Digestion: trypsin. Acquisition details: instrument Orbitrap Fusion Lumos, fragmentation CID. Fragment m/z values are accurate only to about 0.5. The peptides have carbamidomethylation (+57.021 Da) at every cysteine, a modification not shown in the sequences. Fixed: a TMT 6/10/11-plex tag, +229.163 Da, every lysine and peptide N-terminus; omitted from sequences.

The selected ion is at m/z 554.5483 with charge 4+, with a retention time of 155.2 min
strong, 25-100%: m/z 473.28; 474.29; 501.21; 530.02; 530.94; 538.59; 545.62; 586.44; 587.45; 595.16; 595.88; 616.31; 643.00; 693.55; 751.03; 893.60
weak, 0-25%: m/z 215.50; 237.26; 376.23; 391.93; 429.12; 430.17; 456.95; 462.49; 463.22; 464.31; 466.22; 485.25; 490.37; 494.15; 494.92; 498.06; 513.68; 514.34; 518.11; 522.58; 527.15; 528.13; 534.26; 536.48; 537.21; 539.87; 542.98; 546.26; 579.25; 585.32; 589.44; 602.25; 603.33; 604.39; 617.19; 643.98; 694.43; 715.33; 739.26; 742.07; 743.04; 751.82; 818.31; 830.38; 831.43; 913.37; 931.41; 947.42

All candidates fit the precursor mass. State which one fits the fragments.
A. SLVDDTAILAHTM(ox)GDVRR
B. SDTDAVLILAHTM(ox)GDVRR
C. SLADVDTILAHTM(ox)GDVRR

Option: C; peptide: SLADVDTILAHTM(ox)GDVRR.

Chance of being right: 99%
Fragment annotation:
602.25 y5
530.02 y9++
586.44 y10++
643.00 y11++
693.55 y12++
751.03 y13++
501.21 b3
616.31 b4
715.33 b5
830.38 b6
931.41 b7
579.25 b9++
585.32 y5-NH3
485.25 y8-H2O++
913.37 b7-H2O
473.28 a3
893.60 y16++ or b15++
617.19 b4 isotope